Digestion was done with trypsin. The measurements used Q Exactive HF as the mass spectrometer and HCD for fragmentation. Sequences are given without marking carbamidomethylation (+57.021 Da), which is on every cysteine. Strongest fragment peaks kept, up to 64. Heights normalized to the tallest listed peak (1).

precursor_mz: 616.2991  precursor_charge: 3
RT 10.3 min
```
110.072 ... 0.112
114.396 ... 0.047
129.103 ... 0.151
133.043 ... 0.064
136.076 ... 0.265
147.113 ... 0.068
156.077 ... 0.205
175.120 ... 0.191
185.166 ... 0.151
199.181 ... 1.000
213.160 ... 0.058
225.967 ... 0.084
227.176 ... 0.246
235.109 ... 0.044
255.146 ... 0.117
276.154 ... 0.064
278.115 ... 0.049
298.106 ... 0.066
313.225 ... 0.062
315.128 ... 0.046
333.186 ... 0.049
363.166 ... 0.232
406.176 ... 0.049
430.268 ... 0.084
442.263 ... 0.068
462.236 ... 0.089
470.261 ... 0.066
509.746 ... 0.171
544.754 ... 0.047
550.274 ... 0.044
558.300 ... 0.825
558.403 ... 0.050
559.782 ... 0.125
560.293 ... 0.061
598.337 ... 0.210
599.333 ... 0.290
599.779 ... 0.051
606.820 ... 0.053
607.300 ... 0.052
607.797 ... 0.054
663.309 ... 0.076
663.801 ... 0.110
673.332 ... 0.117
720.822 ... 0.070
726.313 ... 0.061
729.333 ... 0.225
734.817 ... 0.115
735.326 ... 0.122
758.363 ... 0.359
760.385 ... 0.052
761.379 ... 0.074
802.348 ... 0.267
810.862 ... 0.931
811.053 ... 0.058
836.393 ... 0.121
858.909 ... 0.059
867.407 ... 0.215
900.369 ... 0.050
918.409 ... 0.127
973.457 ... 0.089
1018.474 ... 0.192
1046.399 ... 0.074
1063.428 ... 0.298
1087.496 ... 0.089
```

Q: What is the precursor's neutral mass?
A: 1845.875 Da, the result of (m/z minus 1.00728) times 3.

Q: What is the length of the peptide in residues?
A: Its length is 15 residues.

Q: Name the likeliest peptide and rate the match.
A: IIYNQQNHYDPQTGR (99%)

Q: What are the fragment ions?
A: imm(H) (110.072); imm(Y) (136.076); y1 (175.120); a2 (199.181); b2 (227.176); int(YN) (278.115); y3 (333.186); int(YNQ) (406.176); y5 (558.300); y11-H2O++ (663.309); y11-NH3++ (663.801); y6 (673.332); y12-NH3++ (720.822); y12++ (729.333); y13-NH3++ (802.348); y13++ (810.862); y7 (836.393); y14++ (867.407); y8 (973.457); y9 (1087.496)

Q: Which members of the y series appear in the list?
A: y1, y3, y5, y6, y7, y8, y9, y12, y13 and y14.

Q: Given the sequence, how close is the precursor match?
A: Error -0.2 ppm vs. calculated m/z 616.2992.